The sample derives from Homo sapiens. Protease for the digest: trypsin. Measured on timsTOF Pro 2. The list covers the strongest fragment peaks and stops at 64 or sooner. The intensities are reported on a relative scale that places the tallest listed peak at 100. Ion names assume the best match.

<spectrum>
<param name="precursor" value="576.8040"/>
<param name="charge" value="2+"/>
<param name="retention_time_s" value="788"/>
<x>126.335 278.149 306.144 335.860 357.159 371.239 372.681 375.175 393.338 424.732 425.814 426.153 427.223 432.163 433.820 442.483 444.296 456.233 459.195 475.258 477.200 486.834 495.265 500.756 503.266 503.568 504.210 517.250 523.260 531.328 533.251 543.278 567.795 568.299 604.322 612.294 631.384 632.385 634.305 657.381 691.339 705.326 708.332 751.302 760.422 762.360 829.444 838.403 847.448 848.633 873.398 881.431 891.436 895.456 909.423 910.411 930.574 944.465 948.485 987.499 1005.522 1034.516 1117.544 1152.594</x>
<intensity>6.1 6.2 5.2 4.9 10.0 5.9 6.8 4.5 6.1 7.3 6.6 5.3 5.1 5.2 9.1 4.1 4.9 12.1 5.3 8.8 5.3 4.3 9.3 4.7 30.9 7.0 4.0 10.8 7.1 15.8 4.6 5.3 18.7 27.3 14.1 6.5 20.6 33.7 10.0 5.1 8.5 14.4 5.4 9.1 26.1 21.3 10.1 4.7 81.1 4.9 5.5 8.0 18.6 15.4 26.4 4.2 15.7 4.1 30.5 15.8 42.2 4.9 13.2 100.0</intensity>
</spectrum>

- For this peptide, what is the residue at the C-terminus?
  Lysine (K)

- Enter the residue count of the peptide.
  Peptide length = 11 residues.

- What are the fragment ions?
  631.384 is y(6) | 760.422 is y(7) | 847.448 is y(8) | 948.485 is y(9) | 1005.522 is y(10) | 503.266 is y(10)++ | 306.144 is b(3) | 838.403 is b(8) | 909.423 is b(9) | 829.444 is y(8)-H2O | 987.499 is y(10)-H2O | 504.210 is b(5)-H2O | 891.436 is b(9)-H2O | 278.149 is a(3) | 881.431 is a(9) | 567.795 is p-H2O++ | 1152.594 is p

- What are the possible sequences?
  FGTSETSKAPK [0.90]

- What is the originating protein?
  E3 SUMO-protein ligase RanBP2 (RANBP2, P49792), residues 1586 to 1596.

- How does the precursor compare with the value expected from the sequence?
  The deviation from the calculated m/z of 576.7984 is +9.7 ppm.